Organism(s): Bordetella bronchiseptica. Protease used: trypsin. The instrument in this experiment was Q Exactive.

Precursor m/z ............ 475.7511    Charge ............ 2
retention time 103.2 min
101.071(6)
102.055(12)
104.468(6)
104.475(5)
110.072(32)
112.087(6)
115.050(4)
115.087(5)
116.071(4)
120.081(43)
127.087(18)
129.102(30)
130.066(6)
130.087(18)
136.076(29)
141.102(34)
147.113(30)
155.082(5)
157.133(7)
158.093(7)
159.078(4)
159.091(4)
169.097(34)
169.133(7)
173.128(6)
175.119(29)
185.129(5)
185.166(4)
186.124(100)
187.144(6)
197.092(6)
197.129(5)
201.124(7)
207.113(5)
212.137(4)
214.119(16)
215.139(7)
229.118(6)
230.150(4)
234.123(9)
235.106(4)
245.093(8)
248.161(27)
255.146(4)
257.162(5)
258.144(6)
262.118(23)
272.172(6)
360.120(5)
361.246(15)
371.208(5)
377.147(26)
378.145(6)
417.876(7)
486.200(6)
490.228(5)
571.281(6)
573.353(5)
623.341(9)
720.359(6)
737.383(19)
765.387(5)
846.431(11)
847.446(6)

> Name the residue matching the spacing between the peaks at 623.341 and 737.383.
Difference 114.042, in line with asparagine (N) (residue mass 114.043).

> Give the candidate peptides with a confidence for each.
NVNFDLTK, 0.99

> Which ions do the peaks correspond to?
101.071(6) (?)
102.055(12) (?)
104.468(6) (?)
104.475(5) (?)
110.072(32) (?)
112.087(6) (?)
115.050(4) (?)
115.087(5) (?)
116.071(4) (?)
120.081(43) (immonium F)
127.087(18) (?)
129.102(30) (y1-H2O)
130.066(6) (?)
130.087(18) (y1-NH3)
136.076(29) (?)
141.102(34) (?)
147.113(30) (y1)
155.082(5) (?)
157.133(7) (?)
158.093(7) (?)
159.078(4) (?)
159.091(4) (?)
169.097(34) (?)
169.133(7) (?)
173.128(6) (?)
175.119(29) (?)
185.129(5) (?)
185.166(4) (?)
186.124(100) (a2)
187.144(6) (?)
197.092(6) (b2-NH3)
197.129(5) (?)
201.124(7) (?)
207.113(5) (?)
212.137(4) (?)
214.119(16) (b2)
215.139(7) (?)
229.118(6) (?)
230.150(4) (y2-H2O)
234.123(9) (?)
235.106(4) (?)
245.093(8) (?)
248.161(27) (y2)
255.146(4) (?)
257.162(5) (?)
258.144(6) (?)
262.118(23) (?)
272.172(6) (?)
360.120(5) (?)
361.246(15) (y3)
371.208(5) (?)
377.147(26) (int(NFD))
378.145(6) (?)
417.876(7) (?)
486.200(6) (?)
490.228(5) (int(NFDL))
571.281(6) (?)
573.353(5) (?)
623.341(9) (y5)
720.359(6) (y6-NH3)
737.383(19) (y6)
765.387(5) (?)
846.431(11) (?)
847.446(6) (?)